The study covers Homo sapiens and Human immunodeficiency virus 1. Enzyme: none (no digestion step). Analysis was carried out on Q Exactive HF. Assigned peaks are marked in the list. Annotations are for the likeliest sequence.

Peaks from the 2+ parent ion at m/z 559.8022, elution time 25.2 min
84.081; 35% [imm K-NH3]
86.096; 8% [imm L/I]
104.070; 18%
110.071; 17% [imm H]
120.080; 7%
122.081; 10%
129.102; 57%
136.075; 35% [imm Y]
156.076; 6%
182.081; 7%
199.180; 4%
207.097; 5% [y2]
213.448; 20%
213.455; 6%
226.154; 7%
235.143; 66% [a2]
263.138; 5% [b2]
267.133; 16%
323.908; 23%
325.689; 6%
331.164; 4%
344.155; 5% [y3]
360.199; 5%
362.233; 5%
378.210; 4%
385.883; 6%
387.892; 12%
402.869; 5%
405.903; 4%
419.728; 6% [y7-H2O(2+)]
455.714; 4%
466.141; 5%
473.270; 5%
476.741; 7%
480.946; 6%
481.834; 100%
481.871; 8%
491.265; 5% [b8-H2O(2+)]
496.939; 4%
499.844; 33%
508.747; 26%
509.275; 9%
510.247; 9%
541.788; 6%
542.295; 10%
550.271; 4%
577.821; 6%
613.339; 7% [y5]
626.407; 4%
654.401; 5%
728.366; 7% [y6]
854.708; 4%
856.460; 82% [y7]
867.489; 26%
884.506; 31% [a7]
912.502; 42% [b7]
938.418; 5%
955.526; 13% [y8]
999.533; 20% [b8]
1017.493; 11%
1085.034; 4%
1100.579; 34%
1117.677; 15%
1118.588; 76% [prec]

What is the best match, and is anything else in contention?
YVKDRIHST
Confidence: 99%

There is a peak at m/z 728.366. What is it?
The peak at m/z 728.366 comes from y6, that is, the last 6 residues (DRIHST), charge 1+.

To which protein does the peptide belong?
Growth hormone-inducible transmembrane protein (GHITM, Q9H3K2, Homo sapiens), residues 119 to 127.

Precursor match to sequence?
Error +1.6 ppm vs. calculated m/z 559.8013.